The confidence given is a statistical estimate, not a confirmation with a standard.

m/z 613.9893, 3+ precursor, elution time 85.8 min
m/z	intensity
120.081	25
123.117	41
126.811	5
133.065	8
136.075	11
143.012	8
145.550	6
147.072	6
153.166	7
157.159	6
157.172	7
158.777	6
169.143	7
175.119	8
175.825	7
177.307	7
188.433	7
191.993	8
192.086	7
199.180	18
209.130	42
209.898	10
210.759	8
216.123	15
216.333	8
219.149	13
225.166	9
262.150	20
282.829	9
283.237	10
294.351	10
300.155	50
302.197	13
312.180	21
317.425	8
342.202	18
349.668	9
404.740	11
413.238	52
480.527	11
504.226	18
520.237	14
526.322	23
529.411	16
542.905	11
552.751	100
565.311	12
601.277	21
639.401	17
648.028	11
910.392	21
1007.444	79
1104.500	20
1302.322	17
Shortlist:
  ILDALLPPPGGFEEESR - 0.99
Elemental formula: C83H130N20O27
Calculated monoisotopic mass: 1838.9414 Da
Explained intensity: 54%
Source protein: ATP-dependent protease ATPase subunit HslU (hslU, A0A2K8U7Q3)
Species: Candidatus Thiodictyon
Measured neutral mass: 1838.946 Da
Order taken from the database: I1-D3, G10-E13
Identified fragments:
552.751  y10^2
1007.444  y9
413.238  b4
300.155  internal LDA
120.081  F immonium
526.322  b5
601.277  y11^2
910.392  y8
262.150  y2
1104.500  y10
199.180  a2
342.202  b3
504.226  y9^2
639.401  b6
520.237  y4
175.119  y1

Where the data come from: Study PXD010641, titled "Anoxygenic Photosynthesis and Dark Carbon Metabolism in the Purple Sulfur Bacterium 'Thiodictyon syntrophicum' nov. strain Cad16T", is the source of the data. Sample species: Candidatus Thiodictyon syntrophicum str. Cad16. Conditions of this sample: strain: Cad16T; genome: GCA_002813775.1; material: cells from in situ dialysis bag culture; medium: autotrophic Pfennig's medium II; setting: Lake Cadagno chemocline, in situ. Digested with trypsin. Acquired on Q Exactive with HCD.